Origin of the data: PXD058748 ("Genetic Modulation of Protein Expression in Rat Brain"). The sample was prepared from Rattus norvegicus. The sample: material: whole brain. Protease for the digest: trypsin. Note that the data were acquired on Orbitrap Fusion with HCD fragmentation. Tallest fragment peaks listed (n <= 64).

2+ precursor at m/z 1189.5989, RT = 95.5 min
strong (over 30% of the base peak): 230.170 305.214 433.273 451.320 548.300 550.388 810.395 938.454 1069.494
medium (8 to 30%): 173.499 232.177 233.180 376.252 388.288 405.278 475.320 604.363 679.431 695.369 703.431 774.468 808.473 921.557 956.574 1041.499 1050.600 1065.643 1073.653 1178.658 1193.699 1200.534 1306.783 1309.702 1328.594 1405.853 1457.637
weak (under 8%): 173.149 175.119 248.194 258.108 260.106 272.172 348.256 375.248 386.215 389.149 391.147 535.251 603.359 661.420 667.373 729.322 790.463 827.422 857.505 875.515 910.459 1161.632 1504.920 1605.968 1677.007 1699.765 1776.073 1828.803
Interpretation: (+304.21)-QDFDQMMQEIEEVK(+304.21)
Estimated confidence: 0.99
Molecular formula: C90[13C]14H166N20[15N]4O34S2 | Matched intensity: 66% | Backbone bonds with an ion: 13 of 13 | Protein: Proton-coupled zinc antiporter SLC30A9, mitochondrial (Slc30a9, A0A8I5ZUD8) | Location: 508-521 | Species: Rattus norvegicus
Peak labels:
258.11,int QE
260.11,int QM
305.21,tag ion
389.15,int MQE
391.15,int QMM
405.28,a1
433.27,b1
451.32,y1
548.30,b2
550.39,y2
661.42,y3-H2O
667.37,a3
679.43,y3
695.37,b3
790.46,y4-H2O
808.47,y4
810.40,b4
910.46,a5
921.56,y5
938.45,b5
1041.50,a6
1050.60,y6
1069.49,b6
1161.63,y7-NH3
1178.66,y7
1200.53,b7
1309.70,y8
1328.59,b8
1457.64,b9
1699.77,b11
1828.80,b12
Looks chimeric with: (+304.21)-AVEVATVVIQPTALQLAVPR (2+, m/z 1190.22): y1 175.12, y2 272.17, b2 475.32, b3 604.36, b4 703.43, b5 774.47, b6 875.52, y10 1065.64, b8 1073.65, y11 1193.70, y12 1306.78, y13 1405.85, y14 1504.92, y15 1605.97, y16 1677.01, y17 1776.07